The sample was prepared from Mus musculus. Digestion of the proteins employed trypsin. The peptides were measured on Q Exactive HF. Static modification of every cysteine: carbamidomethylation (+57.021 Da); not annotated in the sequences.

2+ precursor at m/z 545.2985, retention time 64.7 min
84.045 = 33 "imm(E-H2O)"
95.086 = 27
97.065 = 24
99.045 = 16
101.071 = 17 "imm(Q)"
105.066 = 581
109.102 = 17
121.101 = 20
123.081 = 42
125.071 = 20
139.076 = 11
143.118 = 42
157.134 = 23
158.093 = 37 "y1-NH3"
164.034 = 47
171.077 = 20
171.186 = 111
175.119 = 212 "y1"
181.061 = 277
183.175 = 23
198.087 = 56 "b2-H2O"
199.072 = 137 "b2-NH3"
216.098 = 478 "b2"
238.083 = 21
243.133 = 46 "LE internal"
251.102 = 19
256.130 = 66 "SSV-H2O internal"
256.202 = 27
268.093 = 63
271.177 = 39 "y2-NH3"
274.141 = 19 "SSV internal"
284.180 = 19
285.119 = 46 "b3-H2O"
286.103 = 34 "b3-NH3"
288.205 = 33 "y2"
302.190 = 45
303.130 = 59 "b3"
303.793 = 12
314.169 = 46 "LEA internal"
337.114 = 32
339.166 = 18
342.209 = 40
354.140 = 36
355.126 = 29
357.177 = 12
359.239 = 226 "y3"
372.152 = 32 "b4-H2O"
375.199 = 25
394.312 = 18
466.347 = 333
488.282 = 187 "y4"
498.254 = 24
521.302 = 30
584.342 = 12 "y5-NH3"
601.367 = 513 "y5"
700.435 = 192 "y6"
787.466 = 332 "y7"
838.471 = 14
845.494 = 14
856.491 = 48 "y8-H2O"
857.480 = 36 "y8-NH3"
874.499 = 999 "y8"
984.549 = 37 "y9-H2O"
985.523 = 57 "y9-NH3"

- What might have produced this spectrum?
  SQSSVLEAIR
Match confidence: high, 99%

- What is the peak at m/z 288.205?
  The m/z 288.205 peak is y2, meaning the last 2 residues (IR), charge 1+.